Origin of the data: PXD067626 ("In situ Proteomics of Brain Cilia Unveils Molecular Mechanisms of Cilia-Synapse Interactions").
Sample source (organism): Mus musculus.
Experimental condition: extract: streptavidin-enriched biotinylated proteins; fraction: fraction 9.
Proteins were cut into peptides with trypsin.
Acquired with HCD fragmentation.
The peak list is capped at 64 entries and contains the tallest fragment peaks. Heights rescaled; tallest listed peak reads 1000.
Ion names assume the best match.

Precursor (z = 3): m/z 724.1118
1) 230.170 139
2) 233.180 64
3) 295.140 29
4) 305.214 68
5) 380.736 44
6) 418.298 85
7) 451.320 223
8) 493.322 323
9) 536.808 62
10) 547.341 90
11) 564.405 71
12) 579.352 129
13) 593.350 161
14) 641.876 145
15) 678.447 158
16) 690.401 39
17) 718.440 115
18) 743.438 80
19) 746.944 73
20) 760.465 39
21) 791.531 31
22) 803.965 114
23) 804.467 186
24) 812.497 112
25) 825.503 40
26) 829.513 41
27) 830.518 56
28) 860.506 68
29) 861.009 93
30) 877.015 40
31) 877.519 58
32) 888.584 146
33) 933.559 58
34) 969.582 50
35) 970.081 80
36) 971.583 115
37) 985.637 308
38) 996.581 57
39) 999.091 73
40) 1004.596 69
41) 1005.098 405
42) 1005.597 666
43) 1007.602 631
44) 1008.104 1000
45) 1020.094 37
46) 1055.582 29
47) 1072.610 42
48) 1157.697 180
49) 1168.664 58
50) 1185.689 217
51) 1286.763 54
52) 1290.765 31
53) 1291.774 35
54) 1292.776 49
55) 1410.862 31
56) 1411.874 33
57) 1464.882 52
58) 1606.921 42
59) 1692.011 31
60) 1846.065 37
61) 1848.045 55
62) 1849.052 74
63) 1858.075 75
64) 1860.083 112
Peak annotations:
451.32 y1
564.41 y2
678.45 y3
791.53 y4
888.58 y5
985.64 y6
493.32 y6²⁺
1410.86 y11
812.50 y13²⁺
877.02 y14²⁺
418.30 b1
547.34 b2
760.47 b4
380.74 b4²⁺
1072.61 b8
536.81 b8²⁺
1185.69 b9
593.35 b9²⁺
641.88 b10²⁺
690.40 b11²⁺
746.94 b12²⁺
1606.92 b13
803.97 b13²⁺
860.51 b14²⁺
743.44 b4-NH3
1055.58 b8-NH3
1168.66 b9-NH3
1157.70 a9
718.44 p-NH3³⁺
305.21 intact tag
804.47 b13²⁺ isotope
861.01 b14²⁺ isotope
877.52 y14²⁺ isotope
1411.87 y11 isotope
Peptide call: (tmtpro)-IEGRPGASLPPLNLK(tmtpro), probability 99%
Modifications: a TMTpro tag on the N-terminus and a TMTpro tag on K15 | Chemical formula: C86[13C]14H170N22[15N]4O26 | Error: +0.2 ppm | Explained intensity: 45% | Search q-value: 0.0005 | Neutral mass: 2169.314 Da | Stretches of unproven order: G3-R4, P5-S8